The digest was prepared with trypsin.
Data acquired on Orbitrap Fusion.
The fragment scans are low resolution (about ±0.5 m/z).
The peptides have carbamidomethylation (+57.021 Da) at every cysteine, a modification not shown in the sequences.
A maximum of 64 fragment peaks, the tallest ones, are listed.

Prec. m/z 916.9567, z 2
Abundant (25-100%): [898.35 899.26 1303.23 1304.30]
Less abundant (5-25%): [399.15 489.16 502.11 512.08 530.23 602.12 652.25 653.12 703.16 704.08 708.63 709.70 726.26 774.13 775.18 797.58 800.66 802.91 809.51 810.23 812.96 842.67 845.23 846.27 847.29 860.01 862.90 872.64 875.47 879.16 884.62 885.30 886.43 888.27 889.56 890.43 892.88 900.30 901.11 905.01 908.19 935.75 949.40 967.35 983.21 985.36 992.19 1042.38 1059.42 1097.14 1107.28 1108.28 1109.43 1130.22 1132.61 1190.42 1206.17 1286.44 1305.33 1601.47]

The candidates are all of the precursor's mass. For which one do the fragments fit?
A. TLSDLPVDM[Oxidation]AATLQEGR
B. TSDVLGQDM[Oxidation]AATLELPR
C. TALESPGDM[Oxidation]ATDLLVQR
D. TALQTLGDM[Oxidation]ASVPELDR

Candidate A: TLSDLPVDM[Oxidation]AATLQEGR. How many b and y ions does each candidate match? 17 for A, 2 for B, 3 for C and 3 for D.

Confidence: 0.99
Fragment matches: y(4) 489.16, y(5) 602.12, y(6) 703.16, y(7) 774.13, y(8) 845.23, y(9) 992.19, y(10) 1107.28, y(11) 1206.17, y(12) 1303.23, y(12)^2 652.25, y(13)^2 708.63, b(5) 530.23, b(7) 726.26, b(10) 1059.42, b(11) 1130.22, y(12)-NH3 1286.44, b(4)-H2O 399.15, b(5)-H2O 512.08, a(5) 502.11, y(6)+i 704.08, y(10)+i 1108.28, y(12)+i 1304.30